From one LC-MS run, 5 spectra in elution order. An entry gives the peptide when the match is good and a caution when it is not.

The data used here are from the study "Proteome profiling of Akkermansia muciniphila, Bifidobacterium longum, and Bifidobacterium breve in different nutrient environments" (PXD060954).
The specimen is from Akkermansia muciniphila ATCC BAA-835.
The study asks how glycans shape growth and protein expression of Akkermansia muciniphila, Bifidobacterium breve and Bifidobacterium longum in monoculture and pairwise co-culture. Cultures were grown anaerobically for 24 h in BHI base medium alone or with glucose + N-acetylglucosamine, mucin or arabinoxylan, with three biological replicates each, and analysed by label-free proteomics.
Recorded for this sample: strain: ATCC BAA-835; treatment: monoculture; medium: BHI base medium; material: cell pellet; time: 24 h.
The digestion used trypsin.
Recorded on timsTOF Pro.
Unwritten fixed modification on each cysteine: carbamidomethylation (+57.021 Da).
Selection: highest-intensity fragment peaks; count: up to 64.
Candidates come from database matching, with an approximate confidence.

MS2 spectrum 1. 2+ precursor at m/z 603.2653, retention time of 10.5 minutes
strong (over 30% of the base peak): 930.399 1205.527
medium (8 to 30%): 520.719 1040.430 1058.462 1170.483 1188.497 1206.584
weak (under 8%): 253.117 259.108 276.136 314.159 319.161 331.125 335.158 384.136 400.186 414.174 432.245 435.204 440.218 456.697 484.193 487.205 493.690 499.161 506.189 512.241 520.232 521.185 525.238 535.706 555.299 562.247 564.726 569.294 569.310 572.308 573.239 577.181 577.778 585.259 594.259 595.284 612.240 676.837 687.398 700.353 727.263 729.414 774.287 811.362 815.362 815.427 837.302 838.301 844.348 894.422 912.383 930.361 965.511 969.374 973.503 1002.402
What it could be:
  FQN(+0.98)DMHIDGK | confident
Formula: C51H76N14O18S
Theoretical neutral mass: 1204.5183 Da
Error: -1.8 ppm
Residues the ladder does not order: G9-K10
Peak assignments: 319.161 is y3; 432.245 is y4; 569.310 is y5; 700.353 is y6; 815.362 is y7; 930.399 is y8; 1058.462 is y9; 276.136 is b2; 506.189 is b4; 774.287 is b6; 1002.402 is b8; 912.383 is y8-H2O; 456.697 is y8-H2O^2; 1040.430 is y9-H2O; 520.719 is y9-H2O^2; 259.108 is b2-NH3; 594.259 is precursor-H2O^2; 1205.527 is precursor; 384.136 is internal DMH; 499.161 is internal N(+0.98)DMH

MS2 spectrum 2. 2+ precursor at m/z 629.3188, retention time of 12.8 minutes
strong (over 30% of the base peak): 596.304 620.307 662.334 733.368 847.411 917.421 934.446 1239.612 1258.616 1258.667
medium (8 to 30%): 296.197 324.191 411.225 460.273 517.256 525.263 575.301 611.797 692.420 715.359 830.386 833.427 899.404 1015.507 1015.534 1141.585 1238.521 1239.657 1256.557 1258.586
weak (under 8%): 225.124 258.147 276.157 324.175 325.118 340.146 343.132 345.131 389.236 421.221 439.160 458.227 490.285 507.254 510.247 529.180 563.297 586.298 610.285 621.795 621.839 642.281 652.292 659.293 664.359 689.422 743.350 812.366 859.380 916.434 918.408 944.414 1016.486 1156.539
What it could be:
  (-18.01)-ELVSNASDALEK | likely
Peak assignments: 276.157 is y2; 389.236 is y3; 460.273 is y4; 575.301 is y5; 662.334 is y6; 733.368 is y7; 847.411 is y8; 934.446 is y9; 517.256 is y10^2; 225.124 is b2; 324.191 is b3; 411.225 is b4; 525.263 is b5; 596.304 is b6; 258.147 is y2-H2O; 715.359 is y7-H2O; 830.386 is y8-NH3; 916.434 is y9-H2O; 917.421 is y9-NH3; 1015.507 is y10-H2O; 1016.486 is y10-NH3; 507.254 is b5-H2O; 296.197 is a3; 620.307 is precursor-H2O^2

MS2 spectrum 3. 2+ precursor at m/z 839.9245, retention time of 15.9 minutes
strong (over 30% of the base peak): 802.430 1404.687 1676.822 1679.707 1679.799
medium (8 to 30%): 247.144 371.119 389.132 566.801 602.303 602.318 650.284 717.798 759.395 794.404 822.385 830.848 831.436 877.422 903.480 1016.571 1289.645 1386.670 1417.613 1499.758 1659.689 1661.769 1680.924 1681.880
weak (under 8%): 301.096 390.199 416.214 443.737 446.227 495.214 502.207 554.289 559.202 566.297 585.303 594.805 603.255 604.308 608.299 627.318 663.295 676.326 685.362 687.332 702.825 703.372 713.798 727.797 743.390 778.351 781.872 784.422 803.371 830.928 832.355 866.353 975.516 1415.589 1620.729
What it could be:
  KGTESVTVTLNGTDISG | probable
Formula: C69H119N19O29
Theoretical neutral mass: 1677.8421 Da
Error: -4.6 ppm
Residues the ladder does not order: K1-E4, S5-V6, N11-G17
Peak assignments: 663.295 is y7; 877.422 is y9; 416.214 is b4; 602.318 is b6; 703.372 is b7; 802.430 is b8; 903.480 is b9; 1016.571 is b10; 685.362 is b7-H2O; 784.422 is b8-H2O; 443.737 is b9-NH3^2; 585.303 is b12-H2O^2; 1386.670 is b14-NH3; 1499.758 is b15-NH3; 830.928 is precursor-H2O^2

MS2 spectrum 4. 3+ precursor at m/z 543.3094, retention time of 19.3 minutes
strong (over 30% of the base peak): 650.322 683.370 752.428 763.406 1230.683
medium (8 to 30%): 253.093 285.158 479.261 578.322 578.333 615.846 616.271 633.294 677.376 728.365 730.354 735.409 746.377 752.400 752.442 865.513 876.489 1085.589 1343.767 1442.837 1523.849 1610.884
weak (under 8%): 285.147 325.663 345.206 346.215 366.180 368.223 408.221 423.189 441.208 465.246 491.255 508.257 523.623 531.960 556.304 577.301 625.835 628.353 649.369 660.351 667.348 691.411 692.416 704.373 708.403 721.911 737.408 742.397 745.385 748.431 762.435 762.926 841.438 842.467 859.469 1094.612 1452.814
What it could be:
  NAVLHDLLPT(-18.01)NITPK | unlikely
Peak assignments: 752.428 is y7; 865.513 is y8; 1230.683 is y11; 615.846 is y11^2; 1343.767 is y12; 1442.837 is y13; 721.911 is y13^2; 285.158 is b3; 650.322 is b6; 325.663 is b6^2; 763.406 is b7; 876.489 is b8; 735.409 is y7-NH3; 748.431 is y14-H2O^2; 633.294 is b6-NH3; 745.385 is b7-H2O; 746.377 is b7-NH3; 859.469 is b8-NH3; 577.301 is b11-NH3^2; 253.093 is internal HD; 408.221 is internal LPT(-18.01)N; 465.246 is internal VLHD; 479.261 is internal LHDL

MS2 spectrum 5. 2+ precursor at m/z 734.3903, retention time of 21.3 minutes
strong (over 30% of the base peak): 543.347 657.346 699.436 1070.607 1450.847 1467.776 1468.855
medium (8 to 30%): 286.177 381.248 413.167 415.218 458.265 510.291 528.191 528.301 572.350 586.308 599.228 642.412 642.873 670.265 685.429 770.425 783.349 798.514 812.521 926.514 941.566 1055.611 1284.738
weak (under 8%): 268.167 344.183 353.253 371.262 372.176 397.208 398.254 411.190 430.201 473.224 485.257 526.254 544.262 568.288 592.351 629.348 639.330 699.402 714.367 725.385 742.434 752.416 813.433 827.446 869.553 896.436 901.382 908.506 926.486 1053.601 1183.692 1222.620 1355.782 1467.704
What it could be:
  PDAEDAALLLANVR | probable
Formula: C63H106N18O22
Theoretical neutral mass: 1466.7729 Da
Error: -4.7 ppm
Residues the ladder does not order: P1-E4, L10-R14
Peak assignments: 572.350 is y5; 685.429 is y6; 798.514 is y7; 869.553 is y8; 1055.611 is y10; 413.167 is b4; 528.191 is b5; 599.228 is b6; 670.265 is b7; 783.349 is b8; 896.436 is b9; 725.385 is precursor-H2O^2; 1467.776 is precursor